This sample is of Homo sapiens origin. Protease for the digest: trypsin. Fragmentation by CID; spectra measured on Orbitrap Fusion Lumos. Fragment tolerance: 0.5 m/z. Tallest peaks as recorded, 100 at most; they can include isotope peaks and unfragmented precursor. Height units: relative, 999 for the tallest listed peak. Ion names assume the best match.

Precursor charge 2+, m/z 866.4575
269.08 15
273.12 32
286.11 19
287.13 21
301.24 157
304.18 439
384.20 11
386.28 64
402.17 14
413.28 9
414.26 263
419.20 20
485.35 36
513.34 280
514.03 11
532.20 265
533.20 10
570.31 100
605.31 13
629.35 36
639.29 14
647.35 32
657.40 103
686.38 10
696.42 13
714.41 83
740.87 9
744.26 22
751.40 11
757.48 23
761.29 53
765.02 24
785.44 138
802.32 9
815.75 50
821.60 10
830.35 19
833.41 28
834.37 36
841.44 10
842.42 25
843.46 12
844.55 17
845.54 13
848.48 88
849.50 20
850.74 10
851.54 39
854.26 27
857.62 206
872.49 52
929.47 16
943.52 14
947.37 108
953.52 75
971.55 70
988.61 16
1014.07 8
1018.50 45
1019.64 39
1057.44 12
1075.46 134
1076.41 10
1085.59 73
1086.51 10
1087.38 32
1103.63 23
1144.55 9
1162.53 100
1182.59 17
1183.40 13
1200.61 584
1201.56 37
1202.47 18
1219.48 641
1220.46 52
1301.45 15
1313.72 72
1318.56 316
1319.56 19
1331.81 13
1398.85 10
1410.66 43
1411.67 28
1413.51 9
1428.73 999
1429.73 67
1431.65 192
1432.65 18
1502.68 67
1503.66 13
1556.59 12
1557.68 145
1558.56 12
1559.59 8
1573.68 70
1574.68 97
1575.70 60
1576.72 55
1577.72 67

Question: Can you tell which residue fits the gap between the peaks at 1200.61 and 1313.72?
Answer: Measured gap 113.11 versus residue mass 113.08: a match to leucine or isoleucine (L/I).

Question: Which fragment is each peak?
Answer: 273.12 is a1 | 287.13 is y2-NH3 | 301.24 is b1 | 304.18 is y2 | 386.28 is a2 | 414.26 is b2 | 419.20 is y3 | 485.35 is a3 | 513.34 is b3 | 532.20 is y4 | 533.20 is y4+i | 570.31 is b4 | 647.35 is y5 | 657.40 is b5 | 714.41 is b6 | 744.26 is y6-NH3 | 757.48 is a7 | 761.29 is y6 | 785.44 is b7 | 842.42 is y7-H2O | 857.62 is p-H2O^2 | 872.49 is b8 | 947.37 is y8 | 953.52 is b9-H2O | 971.55 is b9 | 1018.50 is y9 | 1075.46 is y10 | 1076.41 is y10+i | 1085.59 is b10 | 1086.51 is b10+i | 1162.53 is y11 | 1200.61 is b11 | 1219.48 is y12 | 1220.46 is y12+i | 1313.72 is b12 | 1318.56 is y13 | 1319.56 is y13+i | 1410.66 is b13-H2O | 1428.73 is b13 | 1429.73 is b13+i | 1431.65 is y14 | 1432.65 is y14+i | 1557.68 is b14 | 1558.56 is b14+i

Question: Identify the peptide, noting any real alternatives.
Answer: (tmt)-ALVGSGASVNDLDER
P(correct): 99%
Not ruled out: -

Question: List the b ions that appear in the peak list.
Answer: b1, b2, b3, b4, b5, b6, b7, b8, b9, b10, b11, b12, b13 and b14.